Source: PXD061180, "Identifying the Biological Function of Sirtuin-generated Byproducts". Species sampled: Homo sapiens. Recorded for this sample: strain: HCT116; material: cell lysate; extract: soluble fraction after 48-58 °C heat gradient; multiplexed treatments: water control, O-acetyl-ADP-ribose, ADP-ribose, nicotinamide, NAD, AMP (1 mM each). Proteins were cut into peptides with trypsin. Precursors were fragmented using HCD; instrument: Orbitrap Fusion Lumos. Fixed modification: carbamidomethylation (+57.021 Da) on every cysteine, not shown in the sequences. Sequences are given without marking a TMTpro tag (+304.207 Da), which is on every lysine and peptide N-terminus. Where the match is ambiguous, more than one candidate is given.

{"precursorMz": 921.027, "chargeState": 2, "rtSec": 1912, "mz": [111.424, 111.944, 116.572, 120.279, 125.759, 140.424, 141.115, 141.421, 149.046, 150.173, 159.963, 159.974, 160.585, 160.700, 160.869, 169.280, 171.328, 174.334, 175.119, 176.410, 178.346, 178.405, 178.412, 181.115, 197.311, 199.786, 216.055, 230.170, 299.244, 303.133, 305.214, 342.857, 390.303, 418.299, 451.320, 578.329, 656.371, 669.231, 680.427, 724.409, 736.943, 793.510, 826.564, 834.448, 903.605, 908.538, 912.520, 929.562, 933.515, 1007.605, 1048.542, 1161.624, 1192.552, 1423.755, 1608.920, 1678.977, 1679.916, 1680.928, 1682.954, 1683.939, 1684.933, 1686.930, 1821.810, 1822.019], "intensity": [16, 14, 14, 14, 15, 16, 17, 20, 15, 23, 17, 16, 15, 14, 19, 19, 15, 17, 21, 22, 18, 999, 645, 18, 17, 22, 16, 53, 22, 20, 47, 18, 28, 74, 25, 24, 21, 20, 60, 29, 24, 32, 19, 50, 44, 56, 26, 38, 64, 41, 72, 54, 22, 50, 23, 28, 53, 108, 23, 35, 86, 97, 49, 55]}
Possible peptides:
- LCQQVDITQK - 0.99
Monoisotopic mass: 1840.0374 Da
Bonds covered: 7 of 9
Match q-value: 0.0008
Precursor neutral mass: 1840.039 Da
Order not fixed by the main ion series: T8-Q9
Marked peaks:
451.320 y1
680.427 y3
793.510 y4
908.538 y5
1007.605 y6
1423.755 y9
418.299 b1
578.329 b2
834.448 b4
933.515 b5
1048.542 b6
1161.624 b7
390.303 a1
912.520 precursor-NH3 2+
305.214 whole tag